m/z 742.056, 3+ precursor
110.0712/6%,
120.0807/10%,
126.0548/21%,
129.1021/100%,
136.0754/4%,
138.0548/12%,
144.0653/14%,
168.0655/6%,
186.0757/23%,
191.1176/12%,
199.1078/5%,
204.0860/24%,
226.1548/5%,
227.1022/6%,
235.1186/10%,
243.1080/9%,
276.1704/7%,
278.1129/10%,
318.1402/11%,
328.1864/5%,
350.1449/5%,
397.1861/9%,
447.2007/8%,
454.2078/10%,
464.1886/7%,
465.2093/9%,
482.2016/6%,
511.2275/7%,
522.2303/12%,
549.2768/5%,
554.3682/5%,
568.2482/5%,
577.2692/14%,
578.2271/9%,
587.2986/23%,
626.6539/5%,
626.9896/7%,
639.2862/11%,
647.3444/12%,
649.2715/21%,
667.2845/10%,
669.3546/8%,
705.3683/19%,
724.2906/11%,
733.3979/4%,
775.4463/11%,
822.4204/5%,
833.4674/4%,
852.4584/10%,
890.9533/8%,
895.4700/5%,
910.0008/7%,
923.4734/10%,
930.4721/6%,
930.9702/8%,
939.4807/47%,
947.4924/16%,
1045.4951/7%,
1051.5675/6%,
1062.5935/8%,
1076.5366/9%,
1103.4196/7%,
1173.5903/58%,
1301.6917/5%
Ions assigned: 775.45 y6, 947.49 y8 +GD, 1076.54 y9 +E, 1173.59 y10 +P, 587.30 y10++, 1301.69 y11 +K, 822.42 y14++ +DNL, 890.95 y15++ +H, 939.48 y16++ +P, 626.65 y16+++, 669.35 y17+++ +K, 923.47 b8, 1051.57 b9 +K, 129.10 y1-H2O, 930.47 y8-NH3, 930.97 y16-NH3++, 397.19 b7-NH3++, 191.12 a2, 350.14 internal-PHD, 464.19 internal-PHDN, 577.27 internal-PHDNL, 705.37 internal-PHDNLK, 110.07 imm. H, 120.08 imm. F, 626.99 y16+++ M+1
Ranking:
1. AFKPHDNLKPEGDFERPVK (0.90)
Mods: none; Formula: C101H154N28O29; Calculated mass: 2223.1437 Da; Intensity explained: 53%; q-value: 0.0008; Stretches of unproven order: A1-F2, D6-L8, G12-D13, F14-K19

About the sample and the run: This one is from Diaphorina citri. No digest: the peptides were measured without adding a protease. Instrument = Orbitrap Fusion Lumos.